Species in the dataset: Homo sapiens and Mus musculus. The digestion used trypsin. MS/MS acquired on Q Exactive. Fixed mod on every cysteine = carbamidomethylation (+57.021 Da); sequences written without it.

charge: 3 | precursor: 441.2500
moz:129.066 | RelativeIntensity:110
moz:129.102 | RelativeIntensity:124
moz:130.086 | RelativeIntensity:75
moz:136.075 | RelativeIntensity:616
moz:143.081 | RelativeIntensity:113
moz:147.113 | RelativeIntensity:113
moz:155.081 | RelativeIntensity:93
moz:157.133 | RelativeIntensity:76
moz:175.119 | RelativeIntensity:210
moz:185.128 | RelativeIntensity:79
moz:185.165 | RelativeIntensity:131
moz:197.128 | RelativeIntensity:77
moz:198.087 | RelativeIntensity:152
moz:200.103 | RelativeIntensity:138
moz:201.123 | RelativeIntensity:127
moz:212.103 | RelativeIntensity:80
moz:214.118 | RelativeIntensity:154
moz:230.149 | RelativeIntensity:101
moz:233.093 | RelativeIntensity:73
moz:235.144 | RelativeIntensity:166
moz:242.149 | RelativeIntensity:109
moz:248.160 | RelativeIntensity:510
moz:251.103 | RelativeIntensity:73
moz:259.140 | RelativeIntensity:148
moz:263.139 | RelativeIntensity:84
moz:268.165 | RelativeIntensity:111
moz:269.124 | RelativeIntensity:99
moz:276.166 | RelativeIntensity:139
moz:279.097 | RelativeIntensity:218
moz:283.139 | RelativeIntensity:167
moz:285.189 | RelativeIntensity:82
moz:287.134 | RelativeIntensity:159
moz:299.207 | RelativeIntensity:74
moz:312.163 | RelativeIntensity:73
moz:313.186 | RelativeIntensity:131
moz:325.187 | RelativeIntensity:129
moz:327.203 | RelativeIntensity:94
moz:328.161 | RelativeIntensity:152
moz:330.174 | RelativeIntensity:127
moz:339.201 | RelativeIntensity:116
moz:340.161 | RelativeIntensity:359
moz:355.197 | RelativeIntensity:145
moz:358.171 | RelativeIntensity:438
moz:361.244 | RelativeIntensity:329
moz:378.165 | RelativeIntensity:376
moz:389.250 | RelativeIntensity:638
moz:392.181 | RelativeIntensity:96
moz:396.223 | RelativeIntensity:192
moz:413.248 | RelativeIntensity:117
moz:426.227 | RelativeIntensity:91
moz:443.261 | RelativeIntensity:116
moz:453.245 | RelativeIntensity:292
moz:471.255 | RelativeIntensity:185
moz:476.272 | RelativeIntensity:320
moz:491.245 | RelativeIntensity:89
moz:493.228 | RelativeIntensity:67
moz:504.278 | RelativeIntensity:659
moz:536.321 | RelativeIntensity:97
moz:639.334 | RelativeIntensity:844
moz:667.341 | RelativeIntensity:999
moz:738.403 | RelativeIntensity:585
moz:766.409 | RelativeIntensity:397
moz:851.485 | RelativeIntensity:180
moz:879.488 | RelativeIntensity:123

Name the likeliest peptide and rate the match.
GSAAAIIVYDITK - 0.99

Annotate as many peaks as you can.
y1-H2O (129.102), y1-NH3 (130.086), imm. Y (136.075), AA internal (143.081), y1 (147.113), AI-CO internal (157.133), AI internal (185.128), b3-H2O (198.087), AAA internal (214.118), y2-H2O (230.149), VY-CO internal (235.144), y2 (248.160), YD-CO internal (251.103), a4 (259.140), VY internal (263.139), b4-H2O (269.124), YD internal (279.097), b4 (287.134), AAAI internal (327.203), a5 (330.174), b5-H2O (340.161), b5 (358.171), y3 (361.244), VYD internal (378.165), YDI internal (392.181), a6 (443.261), b6-H2O (453.245), b6 (471.255), y4 (476.272), YDIT internal (493.228), y5 (639.334), y6 (738.403), y7 (851.485)

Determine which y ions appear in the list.
y1, y2, y3, y4, y5, y6 and y7.

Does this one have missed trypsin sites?
No, none.